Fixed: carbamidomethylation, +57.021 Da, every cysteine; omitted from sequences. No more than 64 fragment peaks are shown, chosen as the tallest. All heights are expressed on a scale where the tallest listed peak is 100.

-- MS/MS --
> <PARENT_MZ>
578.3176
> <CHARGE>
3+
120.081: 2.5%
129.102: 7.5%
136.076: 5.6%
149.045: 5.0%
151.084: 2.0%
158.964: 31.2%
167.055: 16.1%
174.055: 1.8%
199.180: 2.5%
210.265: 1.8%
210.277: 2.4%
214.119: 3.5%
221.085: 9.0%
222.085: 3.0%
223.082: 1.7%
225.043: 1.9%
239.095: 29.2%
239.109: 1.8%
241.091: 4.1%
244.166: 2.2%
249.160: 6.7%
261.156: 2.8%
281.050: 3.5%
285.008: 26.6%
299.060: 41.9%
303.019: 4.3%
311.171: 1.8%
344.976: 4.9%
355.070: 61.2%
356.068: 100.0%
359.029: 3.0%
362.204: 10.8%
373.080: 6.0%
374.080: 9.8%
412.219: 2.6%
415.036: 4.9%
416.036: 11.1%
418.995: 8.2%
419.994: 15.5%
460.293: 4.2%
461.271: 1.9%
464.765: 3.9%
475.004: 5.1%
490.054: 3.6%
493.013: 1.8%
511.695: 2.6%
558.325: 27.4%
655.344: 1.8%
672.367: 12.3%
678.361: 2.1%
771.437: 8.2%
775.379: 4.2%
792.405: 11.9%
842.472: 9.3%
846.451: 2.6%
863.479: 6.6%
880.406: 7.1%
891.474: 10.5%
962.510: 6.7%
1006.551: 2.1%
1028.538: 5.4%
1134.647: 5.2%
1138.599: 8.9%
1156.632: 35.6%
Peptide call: KLFAW[Dioxidation]NVAVNPVTNK, probable, 90%
Formula: C80H125N21O22 | Matched intensity: 20% | From protein: 40-residue YVTN family beta-propeller repeat protein (NVIE_012200, A0A060HIV7) | Protein positions: 327-341 | Observed mass: 1731.931 Da | Residues the ladder does not order: K1-A4, N14-K15
Fragment matches: 120.081 immonium F; 129.102 y1-H2O; 261.156 y2; 362.204 y3; 460.293 b4; 461.271 y4; 558.325 y5; 655.344 y6-NH3; 672.367 y6; 678.361 b5; 771.437 y7; 775.379 b6-NH3; 792.405 b6; 842.472 y8; 863.479 a7; 891.474 b7; 962.510 b8

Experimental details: The sample was sourced from Nitrososphaera viennensis EN76. Sample conditions: strain: EN76; material: membrane fraction; medium: freshwater medium with ammonium chloride and pyruvate; setting: continuous bioreactor culture; extract: n-dodecyl-beta-D-maltoside solubilised membrane proteins, gel bands. The protein sample was treated with trypsin for digestion. Instrument = Q Exactive HF. These are deconvoluted peaks, so an ion of higher charge, the precursor included, can appear at its 1+ m/z.